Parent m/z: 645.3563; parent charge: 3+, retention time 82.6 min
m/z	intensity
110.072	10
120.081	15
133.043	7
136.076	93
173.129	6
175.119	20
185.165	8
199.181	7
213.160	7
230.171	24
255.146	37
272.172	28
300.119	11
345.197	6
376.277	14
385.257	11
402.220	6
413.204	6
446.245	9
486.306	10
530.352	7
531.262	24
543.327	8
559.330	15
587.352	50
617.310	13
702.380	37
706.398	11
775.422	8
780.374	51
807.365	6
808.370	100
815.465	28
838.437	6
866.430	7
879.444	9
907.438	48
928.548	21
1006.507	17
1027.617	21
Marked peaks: {"175.12": "y(1) +R", "272.17": "y(2) +P", "385.26": "y(3) +L", "486.31": "y(4) +T", "587.35": "y(5) +T", "702.38": "y(6) +D", "815.47": "y(7) +L", "928.55": "y(8) +L", "1027.62": "y(9) +V", "345.20": "b(1) +[TMT6plex]-D", "402.22": "b(2) +G", "531.26": "b(3) +E", "808.37": "b(5) +NY", "907.44": "b(6) +V", "1006.51": "b(7) +V", "255.15": "y(2)-17", "780.37": "a(5)", "879.44": "a(6)", "185.17": "internal VL-28", "213.16": "internal VL", "136.08": "Y immonium", "230.17": "intact tag"}
Top hit: [TMT6plex]-DGENYVVLLDTTLPR, 0.99
PTMs: a TMT 6/10/11-plex tag on the N-terminus
Elemental formula: C83[13C]4H141N20[15N]O28
Precursor error: +5.7 ppm
Matched intensity: 80%
Bond coverage: 13 of 14
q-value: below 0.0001
Protein: BOS complex subunit NOMO1 (Nomo1, Q6GQT9)
Taxon: Mus musculus
Precursor neutral mass: 1933.047 Da
Residues the ladder does not order: N4-Y5

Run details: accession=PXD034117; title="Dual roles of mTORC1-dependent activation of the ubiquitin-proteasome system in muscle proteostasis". Sampled organism(s): Mus musculus. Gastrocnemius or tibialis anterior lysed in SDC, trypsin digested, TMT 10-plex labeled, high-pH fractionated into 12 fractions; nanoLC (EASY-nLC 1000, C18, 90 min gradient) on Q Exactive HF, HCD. Conditions of this sample: material: skeletal muscle. Peptides were generated by digestion with trypsin. Which instrument? Q Exactive HF.